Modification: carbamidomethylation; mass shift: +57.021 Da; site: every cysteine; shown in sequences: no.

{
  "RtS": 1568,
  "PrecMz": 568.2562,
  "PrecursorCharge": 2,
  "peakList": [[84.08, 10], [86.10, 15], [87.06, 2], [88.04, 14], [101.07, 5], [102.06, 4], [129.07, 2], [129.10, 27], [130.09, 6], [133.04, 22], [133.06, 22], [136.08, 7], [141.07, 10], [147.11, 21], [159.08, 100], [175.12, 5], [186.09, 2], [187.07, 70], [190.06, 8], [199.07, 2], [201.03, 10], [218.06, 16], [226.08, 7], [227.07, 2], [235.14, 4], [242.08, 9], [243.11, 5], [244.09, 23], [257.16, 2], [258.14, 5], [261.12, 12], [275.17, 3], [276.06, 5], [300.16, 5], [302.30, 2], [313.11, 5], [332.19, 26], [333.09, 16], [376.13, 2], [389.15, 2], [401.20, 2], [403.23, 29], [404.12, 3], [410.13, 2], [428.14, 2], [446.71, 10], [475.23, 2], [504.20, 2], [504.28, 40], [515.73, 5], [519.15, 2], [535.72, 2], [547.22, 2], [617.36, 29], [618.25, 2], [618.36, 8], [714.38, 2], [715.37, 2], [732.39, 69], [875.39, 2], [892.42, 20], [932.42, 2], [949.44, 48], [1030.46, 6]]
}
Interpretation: DAGCDLTAGQK, 99%
Modifications: only the fixed ones | Formula: C44H74N14O19S | Calculated monoisotopic mass: 1134.4975 Da | Matched intensity: 83% | Bonds covered: 9 of 10 | Residues whose order the peaks leave open: D1-A2
Fragment annotation:
84.08 imm. K-NH3
86.10 imm. L/I
88.04 a1+
101.07 imm. Q
129.07 internal AG
129.10 y1-H2O+
130.09 y1-NH3+
133.04 imm. C(cam)
147.11 y1+
159.08 a2+
186.09 internal GQ
187.07 b2+
190.06 internal GC-CO
218.06 internal GC
226.08 b3-H2O+
244.09 b3+
257.16 y2-H2O+
258.14 y2-NH3+
275.17 y2+
276.06 internal CD
332.19 y3+
333.09 internal GCD
376.13 a4+
389.15 internal CDL
401.20 internal DLTA
403.23 y4+
404.12 b4+
446.71 y8++
475.23 y9++
504.28 y5+
519.15 b5+
617.36 y6+
714.38 y7-H2O+
732.39 y7+
875.39 y8-NH3+
892.42 y8+
932.42 y9-NH3+
949.44 y9+

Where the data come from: For digestion, trypsin was used.